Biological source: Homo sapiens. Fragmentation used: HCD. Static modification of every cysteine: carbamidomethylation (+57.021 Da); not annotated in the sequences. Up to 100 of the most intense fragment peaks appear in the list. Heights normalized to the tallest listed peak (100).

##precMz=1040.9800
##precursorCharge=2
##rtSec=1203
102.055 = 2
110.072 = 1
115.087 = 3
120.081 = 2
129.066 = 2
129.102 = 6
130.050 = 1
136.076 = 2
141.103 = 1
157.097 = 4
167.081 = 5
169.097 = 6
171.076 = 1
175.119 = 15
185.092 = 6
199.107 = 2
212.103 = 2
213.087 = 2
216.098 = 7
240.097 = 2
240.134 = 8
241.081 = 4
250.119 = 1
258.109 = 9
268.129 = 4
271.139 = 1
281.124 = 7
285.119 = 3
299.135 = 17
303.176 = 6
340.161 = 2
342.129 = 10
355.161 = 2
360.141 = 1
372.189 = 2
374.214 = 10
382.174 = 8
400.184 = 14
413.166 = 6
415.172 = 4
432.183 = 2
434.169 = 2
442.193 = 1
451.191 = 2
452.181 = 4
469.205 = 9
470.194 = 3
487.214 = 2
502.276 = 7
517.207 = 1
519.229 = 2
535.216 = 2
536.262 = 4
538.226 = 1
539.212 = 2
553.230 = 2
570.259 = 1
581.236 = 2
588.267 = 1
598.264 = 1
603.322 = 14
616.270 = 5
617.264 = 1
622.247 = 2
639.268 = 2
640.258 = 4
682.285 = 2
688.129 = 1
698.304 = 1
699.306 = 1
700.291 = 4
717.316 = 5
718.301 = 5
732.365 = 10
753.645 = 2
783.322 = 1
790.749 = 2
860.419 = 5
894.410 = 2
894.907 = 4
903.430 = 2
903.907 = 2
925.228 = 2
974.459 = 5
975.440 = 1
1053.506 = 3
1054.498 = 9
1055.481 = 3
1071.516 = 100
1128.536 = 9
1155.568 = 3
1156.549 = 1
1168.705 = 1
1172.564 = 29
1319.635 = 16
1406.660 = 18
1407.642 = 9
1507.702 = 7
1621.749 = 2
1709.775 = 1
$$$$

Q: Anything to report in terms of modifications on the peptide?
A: Modifications to report: none.

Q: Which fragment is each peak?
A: E immonium at 102.06 | F immonium at 120.08 | internal-PS-CO at 157.10 | internal-PS-H2O at 167.08 | y1 at 175.12 | internal-PS at 185.09 | internal-TP at 199.11 | internal-PN at 212.10 | internal-NT at 216.10 | b3-H2O at 258.11 | internal-PSN-H2O at 281.12 | internal-PSN at 299.14 | y2 at 303.18 | internal-PNQ at 340.16 | b4-H2O at 355.16 | y3 at 374.21 | internal-TPSN at 400.18 | b5-H2O at 442.19 | internal-PNQE at 469.21 | internal-QETQ at 487.21 | y4 at 502.28 | y9(2+) at 536.26 | y5 at 603.32 | y6 at 732.37 | y7 at 860.42 | y16-H2O(2+) at 894.41 | y16-NH3(2+) at 894.91 | y16(2+) at 903.43 | y8 at 974.46 | y9-H2O at 1053.51 | y9-NH3 at 1054.50 | y9 at 1071.52 | y10 at 1172.56 | y11 at 1319.64 | y12 at 1406.66 | y13 at 1507.70 | y14 at 1621.75

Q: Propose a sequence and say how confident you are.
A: SSTPSNTSFTPNQETQAQR (99%)

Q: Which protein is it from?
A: Myeloid cell nuclear differentiation antigen (MNDA, P41218), residues 180 to 198.

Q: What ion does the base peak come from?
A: m/z 1071.516 corresponds to y9, i.e. the last 9 residues (PNQETQAQR), charge 1+.

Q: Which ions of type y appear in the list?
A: y1, y2, y3, y4, y5, y6, y7, y8, y9, y10, y11, y12, y13, y14 and y16.